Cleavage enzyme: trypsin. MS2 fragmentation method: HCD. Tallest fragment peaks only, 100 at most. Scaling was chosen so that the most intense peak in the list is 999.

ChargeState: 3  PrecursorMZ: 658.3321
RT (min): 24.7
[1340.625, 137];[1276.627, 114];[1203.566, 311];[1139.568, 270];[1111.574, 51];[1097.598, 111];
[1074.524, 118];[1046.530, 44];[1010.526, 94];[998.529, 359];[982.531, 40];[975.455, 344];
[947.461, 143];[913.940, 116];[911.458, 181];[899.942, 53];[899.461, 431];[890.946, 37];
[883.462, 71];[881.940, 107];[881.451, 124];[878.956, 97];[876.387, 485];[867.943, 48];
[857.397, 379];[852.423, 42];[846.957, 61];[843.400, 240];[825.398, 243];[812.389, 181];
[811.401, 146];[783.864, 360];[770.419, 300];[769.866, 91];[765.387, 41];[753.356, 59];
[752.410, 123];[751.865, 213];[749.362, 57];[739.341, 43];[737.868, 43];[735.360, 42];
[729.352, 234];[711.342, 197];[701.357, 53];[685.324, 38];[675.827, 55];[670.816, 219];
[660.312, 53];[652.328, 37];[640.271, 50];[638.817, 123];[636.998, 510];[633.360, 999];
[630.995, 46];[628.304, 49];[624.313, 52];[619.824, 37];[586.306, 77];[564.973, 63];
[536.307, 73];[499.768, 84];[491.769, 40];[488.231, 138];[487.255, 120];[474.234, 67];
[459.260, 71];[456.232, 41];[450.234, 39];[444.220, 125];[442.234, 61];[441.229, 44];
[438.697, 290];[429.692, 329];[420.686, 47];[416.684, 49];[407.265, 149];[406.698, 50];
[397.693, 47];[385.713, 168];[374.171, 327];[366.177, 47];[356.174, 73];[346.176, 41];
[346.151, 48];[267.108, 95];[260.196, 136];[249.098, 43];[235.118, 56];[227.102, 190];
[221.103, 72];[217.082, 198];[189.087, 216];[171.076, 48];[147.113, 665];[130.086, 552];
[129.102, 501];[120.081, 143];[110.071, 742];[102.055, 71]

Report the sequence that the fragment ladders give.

Precursor m/z = 658.3321, charge = 3+, neutral mass = 1971.974 Da.

Starting from water plus a proton (19.018), the y series reads from the C-terminus:
y1 147.113: +128.095 = K
y2 260.196: +113.083 = L/I
y3 407.265: +147.069 = F
y4 536.307: +129.042 = E
y5 633.360: +97.053 = P
y6 770.419: +137.059 = H
y7 899.461: +129.042 = E
y8 998.529: +99.068 = V
y9 1097.598: +99.069 = V
Difference between MH+ and the last y ion: 875.38 = a gap that this step does not resolve

Reading from the N-terminal end, the b series starts at a proton (1.007):
b2 217.082: +216.075 = a gap that fits D + T, or E + S (order open)
b4 444.220: +227.138 = a gap that fits A + R, or L/I + N, or Q + V (order open)
b6 628.304: +184.084 = a gap that fits P + S (order open)
b7 729.352: +101.048 = T
b8 876.387: +147.035 = M(+15.99)
b9 975.455: +99.068 = V
b10 1074.524: +99.069 = V
b11 1203.566: +129.042 = E
b12 1340.625: +137.059 = H

Combined: {216.075}{227.138}{184.084}TM[Oxidation]VVEHPEFLK. These steps give only the mass of each gap. Read L as L or I.

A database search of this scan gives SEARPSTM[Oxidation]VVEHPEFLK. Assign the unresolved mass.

216.075: SE, 216.075 by calculation
227.138: AR, 227.138 by calculation
184.084: PS, 184.085 by calculation
The whole peptide comes to 1971.972 Da, against 1971.974 measured.

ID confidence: 99%
Interpreted peaks:
ion	m/z
immonium E	102.055
immonium H	110.071
immonium F	120.081
y(1)-H2O	129.102
y(1)-NH3	130.086
y(1)	147.113
a(2)	189.087
b(2)	217.082
int PE	227.102
int HP	235.118
int EH-H2O	249.098
y(2)	260.196
int EH	267.108
int M[Oxidation]VV	346.176
b(7)-H2O++	356.174
int VEH	366.177
int PEF	374.171
y(6)++	385.713
y(3)	407.265
b(8)-H2O++	429.692
b(8)++	438.697
y(7)-H2O++	441.229
b(4)	444.220
y(7)++	450.234
int PEFL	487.255
b(9)++	488.231
y(8)++	499.768
y(4)	536.307
y(15)+++	586.306
b(6)	628.304
y(5)	633.360
p-CH4SO+++	636.998
p-H2O+++	652.328
b(12)++	670.816
a(7)	701.357
b(7)-H2O	711.342
b(7)	729.352
y(6)-H2O	752.410
y(13)++	765.387
y(6)	770.419
b(14)++	783.864
b(8)-CH4SO	812.389
y(15)-CH4SO++	846.957
b(15)++	857.397
b(8)	876.387
y(15)++	878.956
y(7)-H2O	881.451
y(7)	899.461
b(9)-CH4SO	911.458
b(16)++	913.940
a(9)	947.461
b(9)	975.455
y(8)	998.529
b(10)-CH4SO	1010.526
a(10)	1046.530
b(10)	1074.524
y(9)	1097.598
b(11)-CH4SO	1139.568
b(11)	1203.566
b(12)-CH4SO	1276.627
b(12)	1340.625